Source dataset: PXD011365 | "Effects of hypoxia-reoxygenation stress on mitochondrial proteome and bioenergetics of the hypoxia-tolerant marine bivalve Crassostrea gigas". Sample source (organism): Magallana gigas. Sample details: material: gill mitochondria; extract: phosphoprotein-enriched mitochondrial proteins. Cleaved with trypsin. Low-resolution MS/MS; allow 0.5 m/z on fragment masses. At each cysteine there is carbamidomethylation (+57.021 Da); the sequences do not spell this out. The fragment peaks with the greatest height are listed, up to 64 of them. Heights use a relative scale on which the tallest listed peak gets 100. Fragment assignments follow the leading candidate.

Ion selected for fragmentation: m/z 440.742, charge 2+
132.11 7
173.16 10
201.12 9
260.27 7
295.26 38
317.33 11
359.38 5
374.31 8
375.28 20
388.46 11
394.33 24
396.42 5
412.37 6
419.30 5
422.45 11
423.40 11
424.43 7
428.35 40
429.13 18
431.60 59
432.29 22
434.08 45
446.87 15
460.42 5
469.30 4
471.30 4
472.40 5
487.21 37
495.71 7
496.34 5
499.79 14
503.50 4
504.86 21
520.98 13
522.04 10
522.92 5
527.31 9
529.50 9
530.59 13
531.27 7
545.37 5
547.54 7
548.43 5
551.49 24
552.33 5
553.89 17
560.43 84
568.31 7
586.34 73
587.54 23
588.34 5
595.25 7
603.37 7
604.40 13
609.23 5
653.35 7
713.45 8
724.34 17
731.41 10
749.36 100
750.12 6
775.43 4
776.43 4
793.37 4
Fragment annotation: y1 = 132.11, y2 = 295.26, y3 = 394.33, y5 = 609.23, b2 = 201.12, b4 = 359.38, b5 = 487.21, b6 = 586.34, b7 = 749.36, b5-H2O = 469.30, b6-H2O = 568.31, b7-H2O = 731.41, a2 = 173.16, precursor-H2O++ = 431.60, b6 isotope = 587.54
Rank 1: LSASQVYI, near certain, 99%
PTMs: none; Bonds covered: 6 of 7; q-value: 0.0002